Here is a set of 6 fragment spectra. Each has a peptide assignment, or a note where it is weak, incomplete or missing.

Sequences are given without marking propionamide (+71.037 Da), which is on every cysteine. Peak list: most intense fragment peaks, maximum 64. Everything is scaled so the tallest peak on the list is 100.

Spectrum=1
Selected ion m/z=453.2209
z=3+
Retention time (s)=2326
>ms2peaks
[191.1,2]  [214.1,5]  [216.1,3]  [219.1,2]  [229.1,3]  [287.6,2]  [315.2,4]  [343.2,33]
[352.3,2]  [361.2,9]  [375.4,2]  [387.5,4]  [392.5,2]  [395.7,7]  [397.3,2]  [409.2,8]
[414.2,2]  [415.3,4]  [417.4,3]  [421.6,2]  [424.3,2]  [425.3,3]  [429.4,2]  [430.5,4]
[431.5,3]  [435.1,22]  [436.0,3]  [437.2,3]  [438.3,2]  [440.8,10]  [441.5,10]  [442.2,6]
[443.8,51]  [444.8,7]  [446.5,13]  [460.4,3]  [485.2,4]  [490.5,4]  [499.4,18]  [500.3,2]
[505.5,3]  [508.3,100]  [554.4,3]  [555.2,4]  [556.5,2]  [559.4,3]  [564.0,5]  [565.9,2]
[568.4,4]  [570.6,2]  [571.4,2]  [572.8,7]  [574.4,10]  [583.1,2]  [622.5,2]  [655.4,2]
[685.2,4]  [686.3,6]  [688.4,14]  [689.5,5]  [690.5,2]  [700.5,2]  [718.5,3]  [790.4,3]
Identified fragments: 361.2 y2 +WR | 460.4 y3 +V | 574.4 y4 +N | 790.4 y6 +SE | 395.7 y6^2+ | 508.3 y8^2+ +PQ | 214.1 b3 +GGV | 343.2 b4 +E | 568.4 b6 +PQ | 655.4 b7 +S | 440.8 b9-H2O^2+ | 499.4 b10^2+ or y8-H2O^2+
Best hit: GGVEPQSENVWR
P(correct): 99%
Mods: none
Source protein: Elongation factor G (fusA, Q18CF4)
Protein positions: 110-121
Organism: Clostridioides difficile
Residues whose order the peaks leave open: G1-V3, P5-Q6, W11-R12

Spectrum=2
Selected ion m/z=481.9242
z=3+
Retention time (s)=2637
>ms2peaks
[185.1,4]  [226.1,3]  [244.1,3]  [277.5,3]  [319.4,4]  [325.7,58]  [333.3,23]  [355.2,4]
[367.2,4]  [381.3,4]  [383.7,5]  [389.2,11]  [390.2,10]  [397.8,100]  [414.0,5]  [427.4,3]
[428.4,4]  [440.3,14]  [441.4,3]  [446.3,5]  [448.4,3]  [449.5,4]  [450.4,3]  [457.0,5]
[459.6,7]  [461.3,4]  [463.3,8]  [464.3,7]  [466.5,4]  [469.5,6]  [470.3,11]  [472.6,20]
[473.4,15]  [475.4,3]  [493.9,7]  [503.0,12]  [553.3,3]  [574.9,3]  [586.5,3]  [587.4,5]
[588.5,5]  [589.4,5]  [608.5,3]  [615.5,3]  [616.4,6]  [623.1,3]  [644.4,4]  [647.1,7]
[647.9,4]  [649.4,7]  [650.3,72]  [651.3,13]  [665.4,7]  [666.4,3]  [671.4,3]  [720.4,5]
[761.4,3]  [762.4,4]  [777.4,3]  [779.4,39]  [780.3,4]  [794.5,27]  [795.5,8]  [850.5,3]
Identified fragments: 367.2 y3 +GYK | 553.3 y5 +GE | 650.3 y6 +P | 325.7 y6^2+ | 779.4 y7 +E | 503.0 y9^2+ +PQ | 440.3 b4 | 665.4 b6 +PQ | 333.3 b6^2+ | 794.5 b7 +E | 397.8 b7^2+ | 389.2 b7-NH3^2+ or b7-H2O^2+ | 441.4 b4 isotope | 651.3 y6 isotope | 666.4 b6 isotope | 780.3 y7 isotope | 795.5 b7 isotope
Best hit: IRVAPQEPGEGYK
P(correct): 99%
Mods: none
Source protein: Elongation factor G (fusA, Q18CF4)
Protein positions: 509-521
Organism: Clostridioides difficile
Residues whose order the peaks leave open: I1-A4, P5-Q6, G9-E10, G11-K13

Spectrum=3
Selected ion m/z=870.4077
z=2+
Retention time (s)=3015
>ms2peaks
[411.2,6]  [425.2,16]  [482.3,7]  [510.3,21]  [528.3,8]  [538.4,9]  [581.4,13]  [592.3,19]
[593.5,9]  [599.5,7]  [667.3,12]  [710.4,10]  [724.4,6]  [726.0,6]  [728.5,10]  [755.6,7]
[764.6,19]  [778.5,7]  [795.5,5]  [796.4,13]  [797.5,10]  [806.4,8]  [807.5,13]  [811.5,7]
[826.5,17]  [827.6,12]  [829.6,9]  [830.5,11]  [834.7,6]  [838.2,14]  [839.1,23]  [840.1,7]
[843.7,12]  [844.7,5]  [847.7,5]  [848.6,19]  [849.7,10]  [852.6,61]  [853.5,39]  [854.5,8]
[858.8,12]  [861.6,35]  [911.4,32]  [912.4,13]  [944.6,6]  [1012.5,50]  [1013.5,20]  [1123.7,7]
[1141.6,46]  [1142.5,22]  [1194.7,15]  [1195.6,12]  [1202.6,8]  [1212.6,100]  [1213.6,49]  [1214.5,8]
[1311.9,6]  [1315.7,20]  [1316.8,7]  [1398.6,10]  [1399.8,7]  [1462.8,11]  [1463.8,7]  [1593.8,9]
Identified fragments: 425.2 y3 +M(ox)MK | 538.4 y4 +L | 667.3 y5 +E | 796.4 y6 +E | 911.4 y7 +D | 1012.5 y8 +T | 1141.6 y9 +E | 1212.6 y10 +A | 1398.6 y12 +SV | 764.6 y13^2+ +E | 528.3 b5 | 599.5 b6 +A | 728.5 b7 +E | 829.6 b8 +T | 944.6 b9 +D | 1202.6 b11 +EE | 1315.7 b12 +L | 1462.8 b13 +M(ox) | 1593.8 b14 +M | 778.5 y6-H2O | 1123.7 y9-H2O | 411.2 b4-H2O | 510.3 b5-H2O | 581.4 b6-H2O | 710.4 b7-H2O | 811.5 b8-H2O | 861.6 p-H2O^2+ | 912.4 y7 isotope | 1013.5 y8 isotope | 1142.5 y9 isotope | 1213.6 y10 isotope | 1316.8 b12 isotope | 1399.8 y12 isotope | 1463.8 b13 isotope
Best hit: LVESVAETDEELM(ox)MK
P(correct): 65%
Other possibilities: LVESVAETDEELMM(ox)K - 35%
The site of the modification is ambiguous.
Source protein: Elongation factor G (fusA, Q18CF4)
Protein positions: 214-228
Organism: Clostridioides difficile

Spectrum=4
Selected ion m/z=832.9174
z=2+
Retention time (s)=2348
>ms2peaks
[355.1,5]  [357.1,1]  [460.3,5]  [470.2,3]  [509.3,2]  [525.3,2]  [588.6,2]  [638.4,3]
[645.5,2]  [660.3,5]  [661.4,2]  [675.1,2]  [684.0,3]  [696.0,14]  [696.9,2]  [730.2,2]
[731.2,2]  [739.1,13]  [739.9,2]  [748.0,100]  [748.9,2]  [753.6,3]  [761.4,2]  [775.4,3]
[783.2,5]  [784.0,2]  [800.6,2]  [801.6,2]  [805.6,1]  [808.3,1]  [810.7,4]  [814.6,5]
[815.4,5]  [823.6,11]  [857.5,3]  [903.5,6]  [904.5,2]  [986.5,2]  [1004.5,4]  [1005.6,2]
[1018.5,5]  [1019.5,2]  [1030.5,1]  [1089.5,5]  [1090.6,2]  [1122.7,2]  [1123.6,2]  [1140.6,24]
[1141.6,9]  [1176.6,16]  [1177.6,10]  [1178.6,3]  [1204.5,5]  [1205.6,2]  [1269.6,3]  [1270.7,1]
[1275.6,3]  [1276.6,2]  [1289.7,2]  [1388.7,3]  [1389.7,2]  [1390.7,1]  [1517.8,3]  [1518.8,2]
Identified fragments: 509.3 y4 | 857.5 y7 +GYK | 1140.6 y10 +PGE | 1269.6 y11 +E | 748.0 y13^2+ +PQ | 525.3 b5 | 739.1 y13-H2O^2+ | 1275.6 a12 | 823.6 p-H2O^2+ | 1141.6 y10 isotope | 1270.7 y11 isotope
Best hit: VAPQEPGEGYKFTNK
P(correct): 99%
Mods: none
Source protein: Elongation factor G (fusA, Q18CF4)
Protein positions: 511-525
Organism: Clostridioides difficile
Residues whose order the peaks leave open: V1-A2, P3-Q4, P6-E8, G9-K11, F12-K15

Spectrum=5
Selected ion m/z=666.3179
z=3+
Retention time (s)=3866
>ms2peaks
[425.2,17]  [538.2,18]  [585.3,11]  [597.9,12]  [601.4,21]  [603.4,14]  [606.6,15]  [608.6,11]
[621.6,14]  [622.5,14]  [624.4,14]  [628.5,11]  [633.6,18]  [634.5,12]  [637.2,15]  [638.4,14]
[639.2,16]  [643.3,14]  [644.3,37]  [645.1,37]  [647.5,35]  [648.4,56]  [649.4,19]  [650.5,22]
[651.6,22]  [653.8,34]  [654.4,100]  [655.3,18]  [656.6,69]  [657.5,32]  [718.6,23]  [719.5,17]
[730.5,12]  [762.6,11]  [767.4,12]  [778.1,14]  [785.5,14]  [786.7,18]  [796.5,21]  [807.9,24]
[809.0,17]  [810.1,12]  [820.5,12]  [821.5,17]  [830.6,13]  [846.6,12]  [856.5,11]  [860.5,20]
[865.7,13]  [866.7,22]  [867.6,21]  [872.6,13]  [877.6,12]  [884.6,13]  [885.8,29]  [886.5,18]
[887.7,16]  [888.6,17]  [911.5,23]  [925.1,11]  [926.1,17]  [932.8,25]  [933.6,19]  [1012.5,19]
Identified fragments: 425.2 y3 +M(ox)MK | 538.2 y4 +L | 796.5 y6 +EE | 911.5 y7 +D | 1012.5 y8 +T | 656.6 y11^2+ +VAE | 785.5 b7 | 856.5 b8 +A | 601.4 b11^2+ +ETD | 730.5 b13^2+ +EE | 860.5 b15^2+ +LM(ox)
Best hit: EKLVESVAETDEELM(ox)MK
P(correct): 70%
Other possibilities: EKLVESVAETDEELMM(ox)K - 25%
The site of the modification is ambiguous.
Source protein: Elongation factor G (fusA, Q18CF4)
Protein positions: 212-228
Organism: Clostridioides difficile

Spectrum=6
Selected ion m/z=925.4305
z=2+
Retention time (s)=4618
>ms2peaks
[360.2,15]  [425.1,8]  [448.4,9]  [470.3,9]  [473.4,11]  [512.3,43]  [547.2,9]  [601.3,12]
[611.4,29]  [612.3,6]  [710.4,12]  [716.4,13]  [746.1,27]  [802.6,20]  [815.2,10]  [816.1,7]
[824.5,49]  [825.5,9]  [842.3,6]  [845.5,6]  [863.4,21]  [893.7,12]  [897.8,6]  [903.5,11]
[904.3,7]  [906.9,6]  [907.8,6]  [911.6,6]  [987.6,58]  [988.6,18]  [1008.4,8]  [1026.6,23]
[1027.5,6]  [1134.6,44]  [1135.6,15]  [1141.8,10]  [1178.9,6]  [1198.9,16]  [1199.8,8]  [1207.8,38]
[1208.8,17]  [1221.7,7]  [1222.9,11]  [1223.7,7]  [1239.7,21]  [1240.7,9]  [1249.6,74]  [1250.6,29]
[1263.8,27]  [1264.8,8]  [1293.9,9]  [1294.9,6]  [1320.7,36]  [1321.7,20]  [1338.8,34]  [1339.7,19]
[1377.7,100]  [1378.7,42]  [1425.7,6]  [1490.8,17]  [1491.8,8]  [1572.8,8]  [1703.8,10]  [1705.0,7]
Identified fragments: 425.1 y3 +M(ox)MK | 512.3 y4 +S | 611.4 y5 +V | 710.4 y6 +V | 824.5 y7 +N | 987.6 y8 +Y | 1134.6 y9 +F | 1249.6 y10 +D | 1320.7 y11 +A | 1377.7 y12 +G | 1490.8 y13 +L | 746.1 y13^2+ | 802.6 y14^2+ +I | 360.2 b3 +MDI | 473.4 b4 +L | 601.3 b6 +GA | 716.4 b7 +D | 863.4 b8 +F | 1026.6 b9 +Y | 1239.7 b11 +NV | 1338.8 b12 +V | 1425.7 b13 +S | 1572.8 b14 +M(ox) | 1703.8 b15 +M | 845.5 b8-H2O | 1221.7 b11-H2O | 612.3 y5 isotope | 825.5 y7 isotope | 988.6 y8 isotope | 1027.5 b9 isotope | 1135.6 y9 isotope | 1240.7 b11 isotope | 1250.6 y10 isotope | 1339.7 b12 isotope | 1378.7 y12 isotope | 1491.8 y13 isotope | 1705.0 b15 isotope
Best hit: MDILGADFYNVVSM(ox)MK
P(correct): 60%
Other possibilities: MDILGADFYNVVSMM(ox)K - 35%
The site of the modification is ambiguous.
Source protein: Elongation factor G (fusA, Q18CF4)
Protein positions: 137-152
Organism: Clostridioides difficile

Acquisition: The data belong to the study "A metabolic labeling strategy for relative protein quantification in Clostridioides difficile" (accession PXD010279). The sample was prepared from Clostridioides difficile 630. Proteins were digested with trypsin. The mass spectrometer used was LTQ Orbitrap Velos, with CID as the fragmentation method. MS2 resolution: low (0.5 m/z tolerance).